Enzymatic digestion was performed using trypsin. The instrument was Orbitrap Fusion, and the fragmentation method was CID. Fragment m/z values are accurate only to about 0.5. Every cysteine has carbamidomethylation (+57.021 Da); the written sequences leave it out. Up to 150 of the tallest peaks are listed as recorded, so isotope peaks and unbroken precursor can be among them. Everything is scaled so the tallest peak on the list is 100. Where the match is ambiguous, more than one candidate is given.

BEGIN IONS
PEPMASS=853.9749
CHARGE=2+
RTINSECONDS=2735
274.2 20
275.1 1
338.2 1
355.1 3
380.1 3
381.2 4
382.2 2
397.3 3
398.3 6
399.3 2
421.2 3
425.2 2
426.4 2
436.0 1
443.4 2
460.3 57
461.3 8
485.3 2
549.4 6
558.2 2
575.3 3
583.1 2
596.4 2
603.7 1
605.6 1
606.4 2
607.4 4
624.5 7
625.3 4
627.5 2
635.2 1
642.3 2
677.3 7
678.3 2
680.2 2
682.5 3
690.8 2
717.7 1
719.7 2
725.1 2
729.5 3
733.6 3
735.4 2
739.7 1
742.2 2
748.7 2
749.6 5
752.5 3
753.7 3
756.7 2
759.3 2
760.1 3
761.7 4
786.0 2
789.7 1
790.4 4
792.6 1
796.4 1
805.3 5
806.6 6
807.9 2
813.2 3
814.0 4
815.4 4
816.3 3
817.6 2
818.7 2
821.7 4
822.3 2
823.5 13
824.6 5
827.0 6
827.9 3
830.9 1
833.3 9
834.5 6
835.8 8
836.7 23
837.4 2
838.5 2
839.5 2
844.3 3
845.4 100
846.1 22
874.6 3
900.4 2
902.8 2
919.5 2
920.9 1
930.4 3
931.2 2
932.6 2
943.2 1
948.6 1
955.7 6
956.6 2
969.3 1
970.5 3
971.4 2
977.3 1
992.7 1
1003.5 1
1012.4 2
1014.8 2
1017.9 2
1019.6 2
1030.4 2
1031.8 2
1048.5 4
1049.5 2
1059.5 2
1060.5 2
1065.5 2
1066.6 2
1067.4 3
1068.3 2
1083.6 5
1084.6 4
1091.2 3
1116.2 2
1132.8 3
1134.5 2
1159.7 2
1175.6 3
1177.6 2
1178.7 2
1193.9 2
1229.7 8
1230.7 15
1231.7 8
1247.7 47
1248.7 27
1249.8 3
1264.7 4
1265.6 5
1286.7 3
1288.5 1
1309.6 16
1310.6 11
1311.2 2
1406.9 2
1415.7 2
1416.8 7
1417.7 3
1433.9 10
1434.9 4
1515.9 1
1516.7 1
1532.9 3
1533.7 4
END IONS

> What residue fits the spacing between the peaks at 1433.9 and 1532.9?
A residue mass of 99.1, that of valine (V), matches the observed gap of 99.0.

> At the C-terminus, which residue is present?
Arginine, i.e. R.

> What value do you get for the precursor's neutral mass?
In daltons, 1705.935, from (m/z − 1.00728) × 2.

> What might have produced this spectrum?
- QLRPEQVPALDGEVR 0.99

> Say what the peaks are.
845.4 (precursor-H2O^2) | 460.3 (y4) | 1247.7 (b11) | 1248.7 (b11 isotope) | 274.2 (y2) | 1309.6 (y12) | 1230.7 (b11-NH3) | 823.5 (a7) | 1310.6 (y12 isotope) | 1433.9 (b13) | 833.3 (b7-H2O) | 461.3 (y4 isotope) | 1231.7 (b11-NH3 isotope) | 1229.7 (b11-H2O) | 1416.8 (b13-NH3) | 955.7 (y9) | 398.3 (b3) | 1083.6 (y10) | 381.2 (b3-NH3) | 607.4 (b5-NH3) | 1084.6 (y10 isotope) | 1533.7 (b14 isotope) | 1434.9 (b13 isotope) | 1532.9 (b14) | 1286.7 (b12-H2O) | 575.3 (y5) | 1132.8 (b10) | 752.5 (b6) | 1417.7 (b13-NH3 isotope) | 1066.6 (y10-NH3) | 839.5 (y8-NH3) | 735.4 (b6-NH3) | 1415.7 (b13-H2O) | 956.6 (y9 isotope)

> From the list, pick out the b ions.
b3, b6, b10, b11, b13 and b14.

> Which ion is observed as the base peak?
The peak at m/z 845.4 is precursor-H2O^2: the whole peptide after loss of water.

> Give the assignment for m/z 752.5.
What appears at m/z 752.5 is b6, namely the first 6 residues (QLRPEQ), charge 1+.